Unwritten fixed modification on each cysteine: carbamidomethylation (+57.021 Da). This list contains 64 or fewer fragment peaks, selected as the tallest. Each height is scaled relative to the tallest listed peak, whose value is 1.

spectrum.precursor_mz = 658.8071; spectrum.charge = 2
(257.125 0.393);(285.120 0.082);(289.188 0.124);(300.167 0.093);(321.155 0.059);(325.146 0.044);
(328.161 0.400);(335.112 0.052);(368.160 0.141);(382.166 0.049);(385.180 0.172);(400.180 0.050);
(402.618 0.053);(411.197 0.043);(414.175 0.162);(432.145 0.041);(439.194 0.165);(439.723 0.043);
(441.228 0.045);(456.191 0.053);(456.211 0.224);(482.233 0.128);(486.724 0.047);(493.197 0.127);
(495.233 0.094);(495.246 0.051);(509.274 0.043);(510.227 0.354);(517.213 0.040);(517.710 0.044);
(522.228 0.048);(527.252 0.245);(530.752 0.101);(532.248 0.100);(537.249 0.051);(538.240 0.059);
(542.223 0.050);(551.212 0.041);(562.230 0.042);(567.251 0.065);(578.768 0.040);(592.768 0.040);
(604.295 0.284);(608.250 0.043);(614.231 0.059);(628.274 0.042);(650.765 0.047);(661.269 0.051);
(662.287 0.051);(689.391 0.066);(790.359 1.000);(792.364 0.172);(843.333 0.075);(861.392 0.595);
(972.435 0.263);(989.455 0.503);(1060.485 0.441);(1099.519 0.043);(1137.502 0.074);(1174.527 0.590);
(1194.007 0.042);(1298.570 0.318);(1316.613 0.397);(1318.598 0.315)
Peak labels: 257.125 [b3] | 289.188 [y3] | 300.167 [a4] | 328.161 [b4] | 385.180 [internal-ANAQ] | 439.194 [b5-NH3] | 456.211 [b5] | 486.724 [y10-NH3++] | 495.233 [y10++] | 510.227 [b6-NH3] | 522.228 [y11-NH3++] | 527.252 [b6] | 530.752 [y11++] | 567.251 [b7-NH3] | 578.768 [y12-H2O++] | 604.295 [y6] | 790.359 [y8] | 861.392 [y9] | 972.435 [y10-NH3] | 989.455 [y10] | 1060.485 [y11] | 1174.527 [y12] | 1316.613 [p]
Plausible peptides:
1) AANAQAGEDEAAAK (99%)
Formula: C52H85N17O23 | Calculated mass: 1315.6004 Da | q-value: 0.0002 | Cleavage: one end was not made by the enzyme | Order not shown by the fragments: G7-E8, D9-A11, A12-K14

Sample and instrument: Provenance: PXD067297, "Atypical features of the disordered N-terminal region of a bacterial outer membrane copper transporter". Biological source: Caulobacter vibrioides NA1000. Sample conditions: strain: NA1000; medium: PYE. Peptides were generated by digestion with trypsin. Instrument: timsTOF Pro.